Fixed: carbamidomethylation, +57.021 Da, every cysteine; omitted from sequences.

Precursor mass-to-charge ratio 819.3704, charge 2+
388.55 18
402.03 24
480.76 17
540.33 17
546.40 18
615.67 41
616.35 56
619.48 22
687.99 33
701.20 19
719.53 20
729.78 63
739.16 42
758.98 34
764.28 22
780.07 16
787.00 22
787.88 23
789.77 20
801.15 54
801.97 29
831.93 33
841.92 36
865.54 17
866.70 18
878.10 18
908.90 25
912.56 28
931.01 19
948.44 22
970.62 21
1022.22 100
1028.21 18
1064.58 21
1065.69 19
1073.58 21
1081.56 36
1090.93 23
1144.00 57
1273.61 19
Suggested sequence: CMAMACAILPEWGK (0.90)
PTMs: only the fixed ones; Calculated mass: 1636.7234 Da; Error: +1.7 ppm; Explained intensity: 15%; Organism: Akkermansia muciniphila; Observed mass: 1636.726 Da; Residues the ladder does not order: C1-A5, C6-L9, P10-K14
Assignments:
616.35 → y5
1073.58 → y9
1022.22 → b9

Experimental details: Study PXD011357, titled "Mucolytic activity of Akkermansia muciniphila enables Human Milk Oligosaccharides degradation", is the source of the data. Species: Akkermansia muciniphila ATCC BAA-835. Recorded for this sample: strain: Muc T (ATCC BAA-835); material: cells; genotype: wild type; medium: basal medium with 0.5% purified mucin; time: 15 h. Peptides were generated by digestion with trypsin. These are CID spectra acquired on LTQ Orbitrap. Fragment tolerance: 0.5 m/z.